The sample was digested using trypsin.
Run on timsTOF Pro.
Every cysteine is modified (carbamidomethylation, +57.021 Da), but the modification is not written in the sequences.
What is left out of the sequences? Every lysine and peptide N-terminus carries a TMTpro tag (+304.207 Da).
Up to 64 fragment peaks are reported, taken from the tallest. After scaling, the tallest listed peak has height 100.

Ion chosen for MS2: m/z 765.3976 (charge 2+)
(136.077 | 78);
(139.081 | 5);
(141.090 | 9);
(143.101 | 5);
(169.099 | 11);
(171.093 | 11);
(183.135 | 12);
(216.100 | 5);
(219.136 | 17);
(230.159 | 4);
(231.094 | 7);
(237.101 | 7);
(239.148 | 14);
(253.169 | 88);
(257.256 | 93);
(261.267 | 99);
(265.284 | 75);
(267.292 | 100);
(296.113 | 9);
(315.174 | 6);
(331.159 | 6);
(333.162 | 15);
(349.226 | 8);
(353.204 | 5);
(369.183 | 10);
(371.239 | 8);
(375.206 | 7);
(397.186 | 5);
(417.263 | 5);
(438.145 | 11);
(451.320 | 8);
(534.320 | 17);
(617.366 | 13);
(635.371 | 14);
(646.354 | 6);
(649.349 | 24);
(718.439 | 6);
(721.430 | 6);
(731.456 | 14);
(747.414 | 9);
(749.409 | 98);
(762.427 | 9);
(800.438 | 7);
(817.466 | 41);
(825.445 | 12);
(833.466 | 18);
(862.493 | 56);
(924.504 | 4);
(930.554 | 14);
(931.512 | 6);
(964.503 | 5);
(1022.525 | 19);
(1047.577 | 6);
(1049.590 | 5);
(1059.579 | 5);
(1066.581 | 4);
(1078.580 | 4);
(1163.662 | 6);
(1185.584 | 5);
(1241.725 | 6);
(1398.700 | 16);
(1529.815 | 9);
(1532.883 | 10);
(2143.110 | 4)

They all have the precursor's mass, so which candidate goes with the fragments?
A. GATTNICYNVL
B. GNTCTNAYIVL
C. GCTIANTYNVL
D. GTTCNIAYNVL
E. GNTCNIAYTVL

A, that is, GATTNICYNVL.

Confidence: 99%
Annotation: 136.077 -> Imm-Y | 438.145 -> int. CYN | 534.320 -> b3 | 635.371 -> b4 | 749.409 -> b5 | 862.493 -> b6 | 1022.525 -> b7 | 1185.584 -> b8 | 1398.700 -> b10